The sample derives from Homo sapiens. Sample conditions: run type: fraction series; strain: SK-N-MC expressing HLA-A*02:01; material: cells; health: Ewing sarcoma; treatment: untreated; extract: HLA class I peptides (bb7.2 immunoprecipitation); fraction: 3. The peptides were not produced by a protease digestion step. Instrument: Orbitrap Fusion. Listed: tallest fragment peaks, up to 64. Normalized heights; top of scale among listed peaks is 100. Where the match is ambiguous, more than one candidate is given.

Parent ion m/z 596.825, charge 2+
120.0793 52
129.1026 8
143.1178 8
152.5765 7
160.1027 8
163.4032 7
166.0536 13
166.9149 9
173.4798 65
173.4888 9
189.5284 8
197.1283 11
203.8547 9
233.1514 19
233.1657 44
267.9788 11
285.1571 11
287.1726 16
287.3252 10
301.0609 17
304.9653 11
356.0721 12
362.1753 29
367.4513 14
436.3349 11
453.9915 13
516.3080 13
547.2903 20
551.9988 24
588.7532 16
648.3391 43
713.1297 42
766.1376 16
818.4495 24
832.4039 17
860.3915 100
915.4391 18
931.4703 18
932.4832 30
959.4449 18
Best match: FLNGLTGKPVM[Oxidation] - 0.99
Modifications: oxidation on M11 | Share of listed intensity explained: 34% | Bonds covered: 6 of 10 | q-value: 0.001 | Species: Homo sapiens | Order not shown by the fragments: F1-L2, G4-L5, G7-K8, P9-V10
Assignments: imm(F) at 120.08; y1 at 166.05; a2 at 233.17; internal LNG at 285.16; internal TGK at 287.17; y3 at 362.18; y5 at 547.29; y6 at 648.34; y8 at 818.45; y9 at 932.48